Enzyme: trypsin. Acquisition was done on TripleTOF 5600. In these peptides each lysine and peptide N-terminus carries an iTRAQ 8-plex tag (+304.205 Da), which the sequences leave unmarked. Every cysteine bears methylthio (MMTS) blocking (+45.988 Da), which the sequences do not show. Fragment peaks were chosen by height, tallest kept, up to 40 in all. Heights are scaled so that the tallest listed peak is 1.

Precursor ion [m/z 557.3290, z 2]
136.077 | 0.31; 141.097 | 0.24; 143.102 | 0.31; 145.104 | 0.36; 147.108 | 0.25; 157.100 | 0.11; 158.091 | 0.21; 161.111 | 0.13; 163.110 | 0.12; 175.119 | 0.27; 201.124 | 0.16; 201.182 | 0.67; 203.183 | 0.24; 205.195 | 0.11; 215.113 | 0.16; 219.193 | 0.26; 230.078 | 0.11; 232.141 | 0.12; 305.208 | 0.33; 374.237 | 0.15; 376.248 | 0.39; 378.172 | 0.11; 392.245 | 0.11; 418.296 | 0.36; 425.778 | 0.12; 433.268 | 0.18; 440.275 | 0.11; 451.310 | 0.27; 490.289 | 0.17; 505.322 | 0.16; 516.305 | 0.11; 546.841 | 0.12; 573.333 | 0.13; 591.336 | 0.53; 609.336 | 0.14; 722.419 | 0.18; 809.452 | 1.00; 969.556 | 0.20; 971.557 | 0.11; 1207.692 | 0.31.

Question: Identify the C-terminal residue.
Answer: R, arginine.

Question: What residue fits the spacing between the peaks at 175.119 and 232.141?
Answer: The spacing comes out at 57.022. That corresponds to glycine (G), residue mass 57.021.

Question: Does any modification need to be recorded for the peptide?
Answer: No, there is none to report.

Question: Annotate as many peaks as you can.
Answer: y1 +R (175.119), y2 +G (232.141), y5 +LTY (609.336), y6 +L (722.419), b1 +S (392.245), y1-17 (158.091), y2-17 (215.113), Imm-Y (136.077)

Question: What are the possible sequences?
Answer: SLLTYGR, probability 95%

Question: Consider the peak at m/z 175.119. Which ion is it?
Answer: At m/z 175.119 the ion is y1, which denotes the last residue (R), charge 1+.